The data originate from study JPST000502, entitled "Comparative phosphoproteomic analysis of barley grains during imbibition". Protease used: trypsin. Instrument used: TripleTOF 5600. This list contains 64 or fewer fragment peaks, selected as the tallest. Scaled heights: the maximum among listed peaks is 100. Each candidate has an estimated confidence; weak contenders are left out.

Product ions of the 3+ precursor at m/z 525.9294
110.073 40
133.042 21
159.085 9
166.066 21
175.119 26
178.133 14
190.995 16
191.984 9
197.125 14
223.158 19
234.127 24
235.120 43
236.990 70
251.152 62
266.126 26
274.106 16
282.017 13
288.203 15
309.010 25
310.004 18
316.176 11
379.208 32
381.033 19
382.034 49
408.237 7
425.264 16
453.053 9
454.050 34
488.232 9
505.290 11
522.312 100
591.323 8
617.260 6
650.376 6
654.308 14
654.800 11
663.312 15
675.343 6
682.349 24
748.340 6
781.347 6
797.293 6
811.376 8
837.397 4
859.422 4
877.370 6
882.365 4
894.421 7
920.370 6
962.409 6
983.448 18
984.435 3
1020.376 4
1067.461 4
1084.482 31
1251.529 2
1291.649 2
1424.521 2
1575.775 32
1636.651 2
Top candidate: LHQITGDQ(deam)C(cam)PHLR
ID confidence: 99%
Could also be: none in contention
Modifications: deamidation on Q8 and carbamidomethylation on C9 | Theoretical neutral mass: 1574.7624 Da | Mass error: +2.5 ppm | Matched intensity: 56% | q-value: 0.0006
What each peak is: 522.312 y4 | 251.152 b2 | 235.120 PH internal | 110.073 Imm-H | 379.208 b3 | 1575.775 precursor | 1084.482 y9 | 175.119 y1 | 266.126 HQ internal | 682.349 y5 | 133.042 Imm-C(cam) | 223.158 a2 | 983.448 y8 | 425.264 y3 | 288.203 y2 | 663.312 y11^2 | 654.308 y11-H2O^2 | 505.290 y4-NH3 | 654.800 y11-NH3^2 | 488.232 y12^3 | 811.376 y6 | 894.421 b8 | 408.237 y3-NH3 | 1067.461 y9-NH3